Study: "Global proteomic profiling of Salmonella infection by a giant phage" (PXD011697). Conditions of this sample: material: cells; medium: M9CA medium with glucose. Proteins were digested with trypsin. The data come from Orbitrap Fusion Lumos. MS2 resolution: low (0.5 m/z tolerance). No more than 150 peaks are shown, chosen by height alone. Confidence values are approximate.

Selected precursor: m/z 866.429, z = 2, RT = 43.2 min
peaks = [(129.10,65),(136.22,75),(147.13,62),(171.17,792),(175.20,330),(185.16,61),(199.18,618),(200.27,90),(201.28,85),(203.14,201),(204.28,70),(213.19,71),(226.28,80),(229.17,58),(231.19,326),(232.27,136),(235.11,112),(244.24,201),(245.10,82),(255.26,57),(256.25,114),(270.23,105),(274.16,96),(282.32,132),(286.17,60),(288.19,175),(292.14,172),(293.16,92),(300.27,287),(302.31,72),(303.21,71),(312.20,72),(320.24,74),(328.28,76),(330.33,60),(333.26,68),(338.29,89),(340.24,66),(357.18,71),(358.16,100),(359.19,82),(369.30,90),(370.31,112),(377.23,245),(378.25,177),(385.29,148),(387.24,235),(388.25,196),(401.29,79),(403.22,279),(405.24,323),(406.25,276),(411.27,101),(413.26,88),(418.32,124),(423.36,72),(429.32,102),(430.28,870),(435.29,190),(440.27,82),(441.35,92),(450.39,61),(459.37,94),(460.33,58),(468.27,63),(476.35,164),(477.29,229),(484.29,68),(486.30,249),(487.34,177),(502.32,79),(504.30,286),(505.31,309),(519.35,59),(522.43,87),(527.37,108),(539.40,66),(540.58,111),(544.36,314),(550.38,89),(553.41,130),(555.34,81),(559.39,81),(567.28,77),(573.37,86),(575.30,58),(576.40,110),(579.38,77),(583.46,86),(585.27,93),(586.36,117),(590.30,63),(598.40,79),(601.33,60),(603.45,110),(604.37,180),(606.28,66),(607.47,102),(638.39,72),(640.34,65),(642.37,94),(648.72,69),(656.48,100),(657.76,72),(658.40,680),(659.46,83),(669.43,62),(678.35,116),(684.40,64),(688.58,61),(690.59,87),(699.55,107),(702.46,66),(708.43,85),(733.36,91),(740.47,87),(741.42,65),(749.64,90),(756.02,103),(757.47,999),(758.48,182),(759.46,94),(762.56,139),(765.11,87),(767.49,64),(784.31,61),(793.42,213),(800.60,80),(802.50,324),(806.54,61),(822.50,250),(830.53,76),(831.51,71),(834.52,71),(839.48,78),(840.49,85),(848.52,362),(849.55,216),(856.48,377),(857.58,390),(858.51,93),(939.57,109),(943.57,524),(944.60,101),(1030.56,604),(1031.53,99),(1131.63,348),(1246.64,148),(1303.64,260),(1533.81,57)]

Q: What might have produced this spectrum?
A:
1. VVTEGDTSSVVNNPTGR - 99%

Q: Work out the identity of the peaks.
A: 171.17: a2, 175.20: y1, 199.18: b2, 282.32: b3-H2O, 300.27: b3, 333.26: y3, 401.29: a4, 411.27: b4-H2O, 413.26: y4-NH3, 429.32: b4, 430.28: y4, 468.27: b5-H2O, 486.30: b5, 544.36: y5, 573.37: a6, 601.33: b6, 640.34: y6-H2O, 658.40: y6, 659.46: y6 13C, 684.40: b7-H2O, 702.46: b7, 757.47: y7, 758.48: y7 13C, 767.49: y15 2+, 839.48: y8-NH3, 856.48: y8, 857.58: parent-H2O 2+, 943.57: y9, 944.60: y9 13C, 1030.56: y10, 1031.53: y10 13C, 1131.63: y11, 1246.64: y12, 1303.64: y13, 1533.81: y15